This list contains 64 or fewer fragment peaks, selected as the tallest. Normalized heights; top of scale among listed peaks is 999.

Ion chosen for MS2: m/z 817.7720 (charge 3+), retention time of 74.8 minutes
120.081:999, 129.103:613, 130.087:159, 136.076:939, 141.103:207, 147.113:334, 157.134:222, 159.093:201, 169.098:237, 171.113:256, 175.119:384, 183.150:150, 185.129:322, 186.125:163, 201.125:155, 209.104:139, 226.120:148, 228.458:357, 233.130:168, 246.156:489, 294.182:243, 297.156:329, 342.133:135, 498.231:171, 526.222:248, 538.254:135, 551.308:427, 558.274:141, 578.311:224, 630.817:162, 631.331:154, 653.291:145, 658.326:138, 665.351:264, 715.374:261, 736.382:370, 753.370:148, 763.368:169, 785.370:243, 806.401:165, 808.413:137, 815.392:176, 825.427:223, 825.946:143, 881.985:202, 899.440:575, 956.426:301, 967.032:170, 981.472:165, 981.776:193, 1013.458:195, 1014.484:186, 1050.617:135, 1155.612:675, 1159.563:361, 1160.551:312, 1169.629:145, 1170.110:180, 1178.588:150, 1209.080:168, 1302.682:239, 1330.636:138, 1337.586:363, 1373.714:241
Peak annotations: 120.081 = imm F, 136.076 = imm Y, 1155.612 = y10, 246.156 = y2, 175.119 = y1, 297.156 = b4-H2O, 715.374 = y6, 171.113 = b2, 1373.714 = y12, 1302.682 = y11, 578.311 = y10 2+, 881.985 = y15 2+, 967.032 = y17 2+, 558.274 = b7-H2O
Call: IGSGGFGLIYLAFPTNKPEKDAR - 0.99
Formula: C113H175N29O32
Calculated monoisotopic mass: 2450.2958 Da
Error: -0.7 ppm
Explained intensity: 33%
Bonds covered: 9 of 22
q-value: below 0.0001
From protein: Serine/threonine-protein kinase VRK2 (VRK2, Q86Y07)
Measured neutral mass: 2450.294 Da

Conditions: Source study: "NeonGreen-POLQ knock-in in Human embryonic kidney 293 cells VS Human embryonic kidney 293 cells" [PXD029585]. In terms of species, the sample is from Homo sapiens. Recorded for this sample: strain: HEK-293T; material: nuclear extract; extract: mNeonGreen-Trap immunoprecipitation. Proteolysis: trypsin. The fragmentation method was HCD, and the measurements were made on Orbitrap Exploris 480.